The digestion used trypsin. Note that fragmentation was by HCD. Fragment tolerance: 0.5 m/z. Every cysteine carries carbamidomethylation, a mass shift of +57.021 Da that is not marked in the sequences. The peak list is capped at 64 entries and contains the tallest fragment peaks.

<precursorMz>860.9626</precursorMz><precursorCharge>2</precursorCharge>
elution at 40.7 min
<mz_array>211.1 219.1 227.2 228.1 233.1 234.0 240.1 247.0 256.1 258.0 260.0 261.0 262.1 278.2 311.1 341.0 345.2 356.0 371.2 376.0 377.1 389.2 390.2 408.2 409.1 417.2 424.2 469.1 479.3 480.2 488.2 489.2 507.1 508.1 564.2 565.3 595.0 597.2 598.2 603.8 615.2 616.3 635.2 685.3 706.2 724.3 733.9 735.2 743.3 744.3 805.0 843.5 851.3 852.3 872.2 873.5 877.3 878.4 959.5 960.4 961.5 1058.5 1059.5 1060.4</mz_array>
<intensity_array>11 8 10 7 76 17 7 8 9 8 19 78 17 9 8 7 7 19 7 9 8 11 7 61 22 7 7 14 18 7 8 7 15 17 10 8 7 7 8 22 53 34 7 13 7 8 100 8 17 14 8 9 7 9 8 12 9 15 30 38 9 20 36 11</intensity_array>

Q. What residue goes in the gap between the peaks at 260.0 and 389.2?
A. For a gap of 129.2, the match is glutamate (E), with residue mass 129.0.

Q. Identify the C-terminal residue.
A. Lysine (K).

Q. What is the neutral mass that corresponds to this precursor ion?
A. 1719.911 Da, which is the difference m/z − 1.00728 multiplied by 2.

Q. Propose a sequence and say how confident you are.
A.
1. VGVPYFVSEKPEELK: 99%

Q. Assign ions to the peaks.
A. y2 260.0 | y3 389.2 | y5 615.2 | y6 743.3 | y7 872.2 | y8 959.5 | y9 1058.5 | y12^2+ 733.9 | b3 256.1 | y3-H2O 371.2 | y5-H2O 597.2 | y5-NH3 598.2 | y12-H2O^2+ 724.3 | b9-H2O 960.4 | a5 488.2 | a6 635.2 | b9-H2O isotope 961.5

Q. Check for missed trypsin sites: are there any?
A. No.

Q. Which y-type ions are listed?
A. y2, y3, y5, y6, y7, y8, y9 and y12.

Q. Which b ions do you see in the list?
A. b3.